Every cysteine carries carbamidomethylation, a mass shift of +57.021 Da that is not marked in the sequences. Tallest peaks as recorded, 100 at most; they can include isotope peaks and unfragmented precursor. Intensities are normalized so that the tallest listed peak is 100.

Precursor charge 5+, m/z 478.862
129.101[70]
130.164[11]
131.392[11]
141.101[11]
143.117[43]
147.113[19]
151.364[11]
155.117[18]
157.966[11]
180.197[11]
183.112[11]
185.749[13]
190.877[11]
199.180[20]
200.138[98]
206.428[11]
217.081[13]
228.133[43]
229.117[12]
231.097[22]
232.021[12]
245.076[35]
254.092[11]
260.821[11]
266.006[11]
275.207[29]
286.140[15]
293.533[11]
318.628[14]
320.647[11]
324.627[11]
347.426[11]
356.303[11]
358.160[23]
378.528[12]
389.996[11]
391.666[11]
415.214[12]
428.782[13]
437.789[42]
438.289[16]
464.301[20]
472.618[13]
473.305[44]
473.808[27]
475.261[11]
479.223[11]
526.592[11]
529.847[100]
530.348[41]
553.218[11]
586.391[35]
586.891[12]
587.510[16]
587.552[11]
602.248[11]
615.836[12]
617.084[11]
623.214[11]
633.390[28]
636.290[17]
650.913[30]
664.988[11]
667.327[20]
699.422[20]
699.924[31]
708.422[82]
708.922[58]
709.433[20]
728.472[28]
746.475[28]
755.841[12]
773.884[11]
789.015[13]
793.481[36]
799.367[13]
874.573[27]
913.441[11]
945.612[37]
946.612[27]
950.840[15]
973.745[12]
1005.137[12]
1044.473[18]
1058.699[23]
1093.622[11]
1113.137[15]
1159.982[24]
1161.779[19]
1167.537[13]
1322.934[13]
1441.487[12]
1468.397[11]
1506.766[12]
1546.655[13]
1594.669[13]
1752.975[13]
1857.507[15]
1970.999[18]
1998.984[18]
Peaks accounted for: 147.113 y1 +K; 275.207 y2 +K; 633.390 y5 +TKE; 746.475 y6 +L; 874.573 y7 +K; 437.789 y7 2+; 945.612 y8 +A; 473.305 y8 2+; 1058.699 y9 +I; 529.847 y9 2+; 586.391 y10 2+ +I; 650.913 y11 2+ +E; 708.422 y12 2+ +D; 472.618 y12 3+; 793.481 y14 2+ +GL; 228.133 b2 +NL; 129.101 y1-H2O; 728.472 y6-H2O; 428.782 y7-H2O 2+; 464.301 y8-H2O 2+; 699.422 y12-H2O 2+; 699.924 y12-NH3 2+; 200.138 a2; 475.261 parent-H2O 5+; 217.081 internal DE-CO; 229.117 internal LD; 231.097 internal TE; 245.076 internal DE; 286.140 internal GLD; 358.160 internal LDE; 438.289 y7 2+ isotope; 473.808 y8 2+ isotope; 530.348 y9 2+ isotope; 586.891 y10 2+ isotope; 708.922 y12 2+ isotope; 946.612 y8 isotope
Peptide candidates:
- NLTEEM(ox)AGLDEIIAKLTKEKK: 0.99
Modified residues: oxidation on M6; Theoretical neutral mass: 2389.2774 Da; Matched intensity: 58%; Backbone bonds with an ion: 12 of 20; Measured neutral mass: 2389.274 Da; Order not shown by the fragments: N1-L2, T3-A7, G8-L9, T17-E19

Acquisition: Source organism: Homo sapiens. Conditions of this sample: clinical group: histologically normal; time: fetal; material: heart; extract: basic reversed-phase peptide fractionation; method: basic reversed-phase fractionation, LTQ Orbitrap Elite; fraction: 18. The protease used was trypsin. Tandem mass spectra were obtained by HCD.